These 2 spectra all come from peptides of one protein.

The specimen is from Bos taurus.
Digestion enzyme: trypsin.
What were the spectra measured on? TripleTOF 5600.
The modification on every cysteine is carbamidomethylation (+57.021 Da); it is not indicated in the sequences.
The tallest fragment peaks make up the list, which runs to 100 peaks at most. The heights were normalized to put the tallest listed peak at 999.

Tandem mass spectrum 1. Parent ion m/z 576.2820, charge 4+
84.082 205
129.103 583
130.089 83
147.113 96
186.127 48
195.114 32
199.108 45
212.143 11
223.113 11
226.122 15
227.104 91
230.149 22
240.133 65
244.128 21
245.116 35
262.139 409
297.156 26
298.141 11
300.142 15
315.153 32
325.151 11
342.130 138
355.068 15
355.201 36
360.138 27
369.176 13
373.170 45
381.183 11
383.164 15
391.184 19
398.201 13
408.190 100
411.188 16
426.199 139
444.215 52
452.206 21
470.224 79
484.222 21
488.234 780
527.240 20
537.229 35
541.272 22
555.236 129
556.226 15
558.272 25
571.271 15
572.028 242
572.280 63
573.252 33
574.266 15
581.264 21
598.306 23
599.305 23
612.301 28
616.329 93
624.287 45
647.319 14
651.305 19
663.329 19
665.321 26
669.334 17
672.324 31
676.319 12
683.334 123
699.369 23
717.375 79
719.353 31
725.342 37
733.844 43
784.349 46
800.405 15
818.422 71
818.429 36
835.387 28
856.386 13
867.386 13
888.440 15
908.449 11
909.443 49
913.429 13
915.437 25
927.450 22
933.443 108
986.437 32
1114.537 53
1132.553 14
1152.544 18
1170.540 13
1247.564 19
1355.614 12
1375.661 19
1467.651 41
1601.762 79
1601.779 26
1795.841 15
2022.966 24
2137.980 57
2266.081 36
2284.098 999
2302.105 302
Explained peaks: [(147.113, "y1"), (262.139, "y2"), (391.184, "y3"), (488.234, "y4"), (616.329, "y5"), (717.375, "y6"), (818.422, "y7"), (933.443, "y8"), (1132.553, "y10"), (1247.564, "y11"), (624.287, "y11++"), (1375.661, "y12"), (1601.762, "y14"), (663.329, "y17+++"), (444.215, "b4"), (573.252, "b5"), (927.450, "b8"), (129.103, "y1-H2O"), (244.128, "y2-H2O"), (245.116, "y2-NH3"), (373.170, "y3-H2O"), (470.224, "y4-H2O"), (599.305, "y5-NH3"), (699.369, "y6-H2O"), (800.405, "y7-H2O"), (915.437, "y8-H2O"), (1114.537, "y10-H2O"), (558.272, "y10-NH3++"), (297.156, "b3-H2O"), (298.141, "b3-NH3"), (426.199, "b4-H2O"), (555.236, "b5-H2O"), (556.226, "b5-NH3"), (683.334, "b6-H2O"), (909.443, "b8-H2O"), (1152.544, "b10-H2O"), (612.301, "b11-H2O++"), (676.319, "b12-H2O++"), (1467.651, "b13-NH3"), (733.844, "b13-H2O++"), (835.387, "b15-NH3++"), (2022.966, "b18-H2O"), (2137.980, "b19-H2O"), (572.028, "parent-NH3++++"), (2302.105, "parent"), (199.108, "int PE-CO"), (227.104, "int PE"), (230.149, "int TK"), (342.130, "int PED"), (84.082, "K-NH3 immonium"), (572.280, "parent-NH3++++ iso1")]
Likeliest peptide: EGKEEKPEKDAQDTTKPEDK
Confidence: 0.99

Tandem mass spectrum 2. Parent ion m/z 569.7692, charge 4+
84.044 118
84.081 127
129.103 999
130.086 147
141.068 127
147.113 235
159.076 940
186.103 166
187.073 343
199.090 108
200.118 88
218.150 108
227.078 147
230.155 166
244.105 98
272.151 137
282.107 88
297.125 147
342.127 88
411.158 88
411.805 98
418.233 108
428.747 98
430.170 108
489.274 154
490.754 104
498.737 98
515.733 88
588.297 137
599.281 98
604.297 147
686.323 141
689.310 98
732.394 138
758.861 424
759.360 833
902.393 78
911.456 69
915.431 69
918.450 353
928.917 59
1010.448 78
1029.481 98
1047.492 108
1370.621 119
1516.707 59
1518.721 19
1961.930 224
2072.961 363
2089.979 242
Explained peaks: [(147.113, "y1"), (218.150, "y2"), (418.233, "y4"), (489.274, "y5"), (604.297, "y6"), (732.394, "y7"), (918.450, "y9"), (1047.492, "y10"), (588.297, "y11++"), (1516.707, "y14"), (758.861, "y14++"), (1961.930, "y18"), (2089.979, "y19"), (187.073, "b2"), (129.103, "y1-H2O"), (130.086, "y1-NH3"), (1029.481, "y10-H2O"), (515.733, "y10-NH3++"), (915.431, "y17-NH3++"), (2072.961, "y19-NH3"), (297.125, "b3-H2O"), (159.076, "a2"), (759.360, "parent+++"), (84.044, "E-H2O immonium"), (84.081, "K-NH3 immonium")]
Likeliest peptide: DAQDTTKPEDKEGEKDAEAAK
Confidence: 0.99

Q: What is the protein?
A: Brain acid soluble protein 1 (BASP1, P80724).

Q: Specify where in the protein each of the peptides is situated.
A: EGKEEKPEKDAQDTTKPEDK (53-72), DAQDTTKPEDKEGEKDAEAAK (62-82).

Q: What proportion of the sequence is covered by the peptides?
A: 30 out of 227 residues (13%).